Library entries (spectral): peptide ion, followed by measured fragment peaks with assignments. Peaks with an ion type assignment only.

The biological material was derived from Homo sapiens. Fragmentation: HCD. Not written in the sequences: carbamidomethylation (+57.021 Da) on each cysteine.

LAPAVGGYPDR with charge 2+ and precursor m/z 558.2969
268.165	38	int. PAV
290.144	38	y2
353.215	49	b4
452.283	37	b5
466.238	197	y9 2+
550.265	11	y4
607.287	21	y5
664.309	167	y6
763.379	130	y7
834.416	106	y8
913.455	31	y9-H2O
931.466	999	y9
941.488	11	b10
984.491	24	y10-H2O
1002.503	453	y10
Confidence: 99%

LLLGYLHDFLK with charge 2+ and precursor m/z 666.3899
110.071	21	imm. H
129.102	37	y1-H2O
130.086	49	y1-NH3
136.075	115	imm. Y
147.112	63	y1
199.181	999	a2
227.175	721	b2
253.093	26	int. HD
334.176	52	int. LGY
366.173	38	int. LHD
407.264	57	y3
496.758	134	y8 2+
513.242	48	int. LHDF
522.292	146	y4
553.304	312	y9 2+
609.848	69	y10 2+
659.354	271	y5
772.434	139	y6
935.491	122	y7
992.522	554	y8
1105.598	451	y9
Confidence: 99%

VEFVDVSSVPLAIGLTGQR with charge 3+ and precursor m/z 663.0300
158.093	54	y1-NH3
175.119	237	y1
201.123	361	a2
229.118	324	b2
242.150	217	int. AIG
282.180	235	int. PLA
298.212	111	int. LAI
310.212	232	int. VPL
360.198	185	y3
362.172	52	int. FVD
376.185	93	b3
381.249	79	int. VPLA
461.244	227	y4
475.253	77	b4
574.330	233	y5
590.275	88	b5
631.353	999	y6
689.357	189	b6
744.435	552	y7
815.480	509	y8
928.559	111	y9
1025.617	762	y10
Confidence: 99%

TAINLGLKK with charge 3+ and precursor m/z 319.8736
129.102	846	y1-H2O
130.086	106	y1-NH3
143.118	15	int. LG-CO
145.097	999	a2
147.112	157	y1
155.081	23	b2-H2O
157.133	765	int. AI-CO
171.113	12	int. LG
173.091	275	b2
185.128	149	int. AI
200.139	176	int. IN-CO
228.133	522	int. IN
242.185	129	int. LK
257.196	92	y2-H2O
258.180	15	a3
268.163	14	b3-H2O
275.207	206	y2
279.701	16	y5 2+
285.155	286	int. NLG
299.171	116	int. AIN
299.207	46	int. GLK
336.722	69	y6 2+
341.218	14	int. INL
382.209	19	b4-H2O
384.752	20	y7-NH3 2+
388.290	76	y3
393.264	116	y7 2+
398.236	113	int. INLG
400.217	56	b4
412.293	41	int. LGLK
427.301	14	y4-H2O
428.782	60	y8 2+
445.312	550	y4
558.395	430	y5
655.412	265	y6-NH3
672.438	793	y6
683.410	52	b7
785.517	15	y7
Confidence: 99%